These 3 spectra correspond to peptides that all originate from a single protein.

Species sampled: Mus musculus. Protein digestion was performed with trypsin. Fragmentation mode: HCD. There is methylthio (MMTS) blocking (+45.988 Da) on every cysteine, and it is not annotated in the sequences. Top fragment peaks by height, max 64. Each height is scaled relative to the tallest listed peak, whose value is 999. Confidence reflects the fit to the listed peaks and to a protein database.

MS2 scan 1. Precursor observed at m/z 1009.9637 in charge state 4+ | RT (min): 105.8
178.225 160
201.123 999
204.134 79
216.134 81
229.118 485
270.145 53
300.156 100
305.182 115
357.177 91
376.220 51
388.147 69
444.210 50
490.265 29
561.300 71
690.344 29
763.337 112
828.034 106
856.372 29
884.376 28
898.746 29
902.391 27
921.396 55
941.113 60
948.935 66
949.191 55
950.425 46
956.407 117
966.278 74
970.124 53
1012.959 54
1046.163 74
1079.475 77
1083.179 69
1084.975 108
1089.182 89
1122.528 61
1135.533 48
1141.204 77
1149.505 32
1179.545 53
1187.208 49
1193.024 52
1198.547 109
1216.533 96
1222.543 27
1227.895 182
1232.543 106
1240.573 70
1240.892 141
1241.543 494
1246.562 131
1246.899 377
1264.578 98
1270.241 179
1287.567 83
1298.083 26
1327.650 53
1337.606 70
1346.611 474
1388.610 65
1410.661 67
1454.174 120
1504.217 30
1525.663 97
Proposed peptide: DIAGSGDGTQEVSKPLPSEGSLAEADHTAHEEMEANATGK
Reliability: 99%
Annotated peaks: 204.13 [y2], 305.18 [y3], 376.22 [y4], 490.27 [y5], 561.30 [y6], 690.34 [y7], 950.43 [y9], 1079.48 [y10], 1216.53 [y11], 1287.57 [y12], 1388.61 [y13], 1525.66 [y14], 763.34 [y14^2+], 856.37 [y16^2+], 956.41 [y18^2+], 1012.96 [y19^2+], 1084.98 [y21^2+], 1149.51 [y22^2+], 1193.02 [y23^2+], 1241.54 [y24^2+], 828.03 [y24^3+], 1298.08 [y25^2+], 1346.61 [y26^2+], 1410.66 [y27^2+], 1454.17 [y28^2+], 1141.20 [y33^3+], 1179.55 [y34^3+], 1198.55 [y35^3+], 1246.56 [y37^3+], 1270.24 [y38^3+], 229.12 [b2], 300.16 [b3], 357.18 [b4], 444.21 [b5], 902.39 [b10], 941.11 [b29^3+], 1232.54 [y24-18^2+], 1337.61 [y26-18^2+], 884.38 [b10-18], 201.12 [a2], 216.13 [internal-SK], 1246.90 [y37^3+ isotope]

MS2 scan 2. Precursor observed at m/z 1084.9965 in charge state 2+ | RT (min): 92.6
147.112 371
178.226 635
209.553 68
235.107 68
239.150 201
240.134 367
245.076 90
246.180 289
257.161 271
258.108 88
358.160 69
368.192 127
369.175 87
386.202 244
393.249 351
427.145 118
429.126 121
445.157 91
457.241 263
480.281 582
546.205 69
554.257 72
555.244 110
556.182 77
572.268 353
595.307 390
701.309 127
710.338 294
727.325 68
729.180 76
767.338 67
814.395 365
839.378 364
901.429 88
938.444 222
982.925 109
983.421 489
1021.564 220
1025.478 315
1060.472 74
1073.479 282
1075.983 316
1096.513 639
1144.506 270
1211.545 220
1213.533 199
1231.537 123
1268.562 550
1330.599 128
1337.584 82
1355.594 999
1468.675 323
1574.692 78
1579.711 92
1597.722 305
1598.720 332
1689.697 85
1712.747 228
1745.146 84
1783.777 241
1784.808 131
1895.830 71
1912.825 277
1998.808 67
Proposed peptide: KQEADELSGDASVEDDSFVK
Reliability: 99%
Annotated peaks: 147.11 [y1], 246.18 [y2], 393.25 [y3], 480.28 [y4], 595.31 [y5], 710.34 [y6], 839.38 [y7], 938.44 [y8], 1025.48 [y9], 1096.51 [y10], 1211.55 [y11], 1268.56 [y12], 1355.59 [y13], 1468.68 [y14], 1597.72 [y15], 1712.75 [y16], 1783.78 [y17], 1912.83 [y18], 257.16 [b2], 386.20 [b3], 457.24 [b4], 572.27 [b5], 701.31 [b6], 814.40 [b7], 901.43 [b8], 1073.48 [b10], 1144.51 [b11], 1231.54 [b12], 1330.60 [b13], 1574.69 [b15], 1689.70 [b16], 1337.58 [y13-18], 1579.71 [y15-18], 239.15 [b2-18], 240.13 [b2-17], 368.19 [b3-18], 369.18 [b3-17], 554.26 [b5-18], 555.24 [b5-17], 1213.53 [b12-18], 1075.98 [parent-18^2+], 235.11 [internal-SF], 245.08 [internal-DE], 258.11 [internal-QE], 358.16 [internal-DEL], 445.16 [internal-EADE], 1598.72 [y15 isotope]

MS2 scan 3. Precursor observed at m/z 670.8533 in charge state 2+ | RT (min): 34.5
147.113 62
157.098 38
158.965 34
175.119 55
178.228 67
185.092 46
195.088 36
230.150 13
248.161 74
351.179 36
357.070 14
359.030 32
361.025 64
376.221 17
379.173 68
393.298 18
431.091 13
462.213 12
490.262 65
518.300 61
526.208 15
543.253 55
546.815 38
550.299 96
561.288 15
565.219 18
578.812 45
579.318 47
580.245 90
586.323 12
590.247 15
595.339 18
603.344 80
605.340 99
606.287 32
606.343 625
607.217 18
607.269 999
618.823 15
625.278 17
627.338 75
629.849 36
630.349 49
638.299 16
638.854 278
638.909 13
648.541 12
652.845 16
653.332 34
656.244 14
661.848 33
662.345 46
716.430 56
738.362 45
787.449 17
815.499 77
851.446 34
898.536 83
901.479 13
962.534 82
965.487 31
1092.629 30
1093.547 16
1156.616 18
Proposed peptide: SPGHM(ox)VILNQTK
Reliability: 99%
Annotated peaks: 147.11 [y1], 248.16 [y2], 376.22 [y3], 490.26 [y4], 603.34 [y5], 716.43 [y6], 815.50 [y7], 962.53 [y8], 550.30 [y9^2+], 1156.62 [y10], 578.81 [y10^2+], 627.34 [y11^2+], 185.09 [b2], 379.17 [b4], 526.21 [b5], 625.28 [b6], 738.36 [b7], 851.45 [b8], 965.49 [b9], 1093.55 [b10], 230.15 [y2-18], 586.32 [y5-17], 898.54 [y8-64], 518.30 [y9-64^2+], 546.82 [y10-64^2+], 595.34 [y11-64^2+], 618.82 [y11-17^2+], 462.21 [b5-64], 607.27 [b6-18], 787.45 [b8-64], 157.10 [a2], 351.18 [a4], 638.85 [parent-64^2+], 661.85 [parent-18^2+], 662.35 [parent-17^2+], 195.09 [internal-GH], 579.32 [y10^2+ isotope]

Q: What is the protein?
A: SAFB-like transcription modulator (Sltm, Q8CH25).

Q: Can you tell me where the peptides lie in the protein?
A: KQEADELSGDASVEDDSFVK (86-105), DIAGSGDGTQEVSKPLPSEGSLAEADHTAHEEMEANATGK (197-236), SPGHMVILNQTK (552-563).

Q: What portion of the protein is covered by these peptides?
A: Of the 1031 residues in the protein, the peptides cover 72, or 7%.